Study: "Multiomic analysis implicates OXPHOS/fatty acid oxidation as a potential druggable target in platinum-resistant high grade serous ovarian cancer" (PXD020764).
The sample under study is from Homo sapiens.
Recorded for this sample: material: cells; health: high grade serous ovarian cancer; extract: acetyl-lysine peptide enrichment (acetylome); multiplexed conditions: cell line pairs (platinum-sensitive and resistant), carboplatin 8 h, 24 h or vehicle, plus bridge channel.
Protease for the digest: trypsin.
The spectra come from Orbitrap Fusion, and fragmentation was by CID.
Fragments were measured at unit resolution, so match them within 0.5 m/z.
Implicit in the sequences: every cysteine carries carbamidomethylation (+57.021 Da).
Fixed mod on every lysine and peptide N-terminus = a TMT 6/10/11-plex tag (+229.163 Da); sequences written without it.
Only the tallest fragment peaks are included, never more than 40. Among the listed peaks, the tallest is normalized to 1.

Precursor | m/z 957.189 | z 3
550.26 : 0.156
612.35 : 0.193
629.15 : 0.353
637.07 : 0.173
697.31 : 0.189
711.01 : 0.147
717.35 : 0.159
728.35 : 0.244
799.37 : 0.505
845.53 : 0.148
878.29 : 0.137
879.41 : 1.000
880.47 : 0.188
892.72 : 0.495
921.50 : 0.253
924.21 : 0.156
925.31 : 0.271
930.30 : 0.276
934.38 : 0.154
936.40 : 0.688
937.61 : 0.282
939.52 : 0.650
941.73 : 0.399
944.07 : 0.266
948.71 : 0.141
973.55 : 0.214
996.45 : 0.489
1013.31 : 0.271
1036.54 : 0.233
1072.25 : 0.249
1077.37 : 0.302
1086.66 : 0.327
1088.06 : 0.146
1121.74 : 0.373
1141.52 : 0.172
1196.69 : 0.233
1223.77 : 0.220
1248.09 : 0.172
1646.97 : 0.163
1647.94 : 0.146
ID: TESALSYYEFLLHIQQQVNK (prob. 0.90)
Formula: C126[13C]8H207N29[15N]2O38; Calculated monoisotopic mass: 2868.5427 Da; Share of listed intensity explained: 34%; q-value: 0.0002; Protein: Protein transport protein Sec24A (SEC24A, O95486); Position in protein: 1074-1093; Taxon: Homo sapiens; Residues the ladder does not order: T1-E9, V18-N19
Fragment assignments:
- y8++, 612.35
- b10++, 711.01
- y4, 717.35
- y11++, 799.37
- y5, 845.53
- b13++, 892.72
- y6, 973.55
- b15++, 1013.31
- b16++, 1077.37
- y7, 1086.66
- b17++, 1141.52
- y18-H2O++, 1196.69
- y8, 1223.77
- b19++, 1248.09
- b12, 1646.97
- b12 M+1, 1647.94